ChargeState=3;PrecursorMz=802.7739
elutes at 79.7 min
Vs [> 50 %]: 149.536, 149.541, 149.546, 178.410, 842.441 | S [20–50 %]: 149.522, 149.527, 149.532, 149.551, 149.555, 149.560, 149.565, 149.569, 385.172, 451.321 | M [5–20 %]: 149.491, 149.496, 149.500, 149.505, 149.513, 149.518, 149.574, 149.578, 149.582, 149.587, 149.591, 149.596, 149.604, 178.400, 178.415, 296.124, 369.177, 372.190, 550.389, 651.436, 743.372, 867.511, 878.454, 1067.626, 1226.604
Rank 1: [+304.2071]-SGFM[+15.9949]VPSEAISLSETVK[+304.2071]
Assignment confidence: near certain, 99%
Modifications: a TMTpro tag on the N-terminus, oxidation on M4 and a TMTpro tag on K17
Cleavages seen: 8 of 16
Protein match: CD109 antigen (CD109, Q6YHK3)
Species: Homo sapiens
Precursor neutral mass: 2405.300 Da
Cleavage: one end was not made by the enzyme
Residues whose order the peaks leave open: S1-M4, P6-A9, S11-L12, S13-E14
Annotation: b5 = 842.441, y1 = 451.321, y3 = 651.436, b4 = 743.372, y5 = 867.511, y2 = 550.389, y7 = 1067.626, b9 = 1226.604

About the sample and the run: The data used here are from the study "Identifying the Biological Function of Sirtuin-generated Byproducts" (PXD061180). In terms of species, the sample is from Homo sapiens. Conditions of this sample: strain: HCT116; material: cell lysate; extract: soluble fraction after 48-58 °C heat gradient; multiplexed treatments: water control, O-acetyl-ADP-ribose, ADP-ribose, nicotinamide, NAD, AMP (1 mM each). Proteolysis: trypsin. Recorded with HCD fragmentation (instrument: Orbitrap Fusion Lumos).